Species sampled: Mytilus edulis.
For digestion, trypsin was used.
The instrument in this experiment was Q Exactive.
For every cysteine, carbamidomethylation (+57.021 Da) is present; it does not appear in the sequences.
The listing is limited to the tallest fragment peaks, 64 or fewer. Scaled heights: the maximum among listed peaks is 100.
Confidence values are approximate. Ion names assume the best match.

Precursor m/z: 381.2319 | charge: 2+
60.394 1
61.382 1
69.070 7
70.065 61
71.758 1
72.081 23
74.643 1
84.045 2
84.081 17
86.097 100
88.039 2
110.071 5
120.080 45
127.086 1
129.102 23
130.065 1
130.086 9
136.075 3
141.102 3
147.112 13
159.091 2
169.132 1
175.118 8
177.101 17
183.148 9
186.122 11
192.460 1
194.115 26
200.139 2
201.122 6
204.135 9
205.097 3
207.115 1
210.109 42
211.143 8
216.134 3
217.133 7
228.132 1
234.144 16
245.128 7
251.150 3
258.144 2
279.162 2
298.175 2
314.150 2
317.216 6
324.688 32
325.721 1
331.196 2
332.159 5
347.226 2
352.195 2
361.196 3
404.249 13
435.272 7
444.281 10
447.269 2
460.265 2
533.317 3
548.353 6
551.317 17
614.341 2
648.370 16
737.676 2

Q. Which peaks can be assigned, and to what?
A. P immonium at 70.07, K-NH3 immonium at 84.08, L/I immonium at 86.10, F immonium at 120.08, y1-H2O at 129.10, y1-NH3 at 130.09, y1 at 147.11, a2 at 183.15, y2-H2O at 186.12, y4-NH3^2+ at 194.12, internal SL at 201.12, y2 at 204.14, b2 at 211.14, internal PF-CO at 217.13, internal PF at 245.13, internal SLG at 258.14, internal PFS-H2O at 314.15, y3 at 317.22, y6^2+ at 324.69, internal PFS at 332.16, y4 at 404.25, y5 at 551.32, y6 at 648.37

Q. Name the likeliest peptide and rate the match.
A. IPFSLGK
Reliability: 95%

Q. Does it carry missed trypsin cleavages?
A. There are none.

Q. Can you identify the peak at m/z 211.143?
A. Assignment for m/z 211.143: b2, i.e. the first 2 residues (IP), charge 1+.

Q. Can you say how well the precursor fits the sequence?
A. The theoretical m/z is 381.2314, which gives an error of +1.2 ppm.

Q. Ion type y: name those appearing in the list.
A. y1, y2, y3, y4, y5 and y6.